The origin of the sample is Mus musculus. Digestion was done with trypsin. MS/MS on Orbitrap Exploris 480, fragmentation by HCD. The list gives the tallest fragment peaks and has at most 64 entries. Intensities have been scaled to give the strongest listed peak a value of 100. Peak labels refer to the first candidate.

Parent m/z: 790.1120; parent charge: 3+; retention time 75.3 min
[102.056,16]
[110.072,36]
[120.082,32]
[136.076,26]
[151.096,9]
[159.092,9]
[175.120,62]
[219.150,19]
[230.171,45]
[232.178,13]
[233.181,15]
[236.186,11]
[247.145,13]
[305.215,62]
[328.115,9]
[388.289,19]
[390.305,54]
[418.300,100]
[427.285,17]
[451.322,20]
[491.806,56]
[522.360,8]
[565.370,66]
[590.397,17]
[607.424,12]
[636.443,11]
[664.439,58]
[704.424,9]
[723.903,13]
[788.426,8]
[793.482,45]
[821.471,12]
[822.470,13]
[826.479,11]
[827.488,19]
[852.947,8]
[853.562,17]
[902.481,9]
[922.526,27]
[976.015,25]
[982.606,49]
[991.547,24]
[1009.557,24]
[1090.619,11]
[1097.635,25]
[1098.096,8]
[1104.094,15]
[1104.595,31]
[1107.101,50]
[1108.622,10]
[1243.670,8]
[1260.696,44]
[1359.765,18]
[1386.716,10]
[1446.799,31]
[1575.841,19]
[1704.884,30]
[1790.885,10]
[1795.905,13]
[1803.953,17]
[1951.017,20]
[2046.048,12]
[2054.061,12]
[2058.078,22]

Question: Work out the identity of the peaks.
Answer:
- imm E, 102.056
- imm F, 120.082
- imm Y, 136.076
- y1, 175.120
- FV-CO internal, 219.150
- FV internal, 247.145
- whole tag, 305.215
- a1, 390.305
- b1, 418.300
- y4^2, 427.285
- y5^2, 491.806
- b2, 565.370
- y2-NH3, 590.397
- y2, 607.424
- a3, 636.443
- b3, 664.439
- y9^2, 723.903
- y10^2, 788.426
- b4, 793.482
- y11^2, 852.947
- y4, 853.562
- y12^2, 902.481
- b5, 922.526
- y13^2, 976.015
- y5, 982.606
- b6-H2O, 991.547
- b6, 1009.557
- b7-H2O, 1090.619
- y6, 1097.635
- b7, 1108.622
- y7-NH3, 1243.670
- y7, 1260.696
- y8, 1359.765
- b9, 1386.716
- y9, 1446.799
- y10, 1575.841
- y11, 1704.884
- y12, 1803.953
- y13, 1951.017

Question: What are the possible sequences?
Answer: (tmtpro)-IFVEESVYDEFVK(tmtpro)R
Confidence: 0.99
Competing matches: none close

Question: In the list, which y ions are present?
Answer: y1, y2, y4, y5, y6, y7, y8, y9, y10, y11, y12 and y13.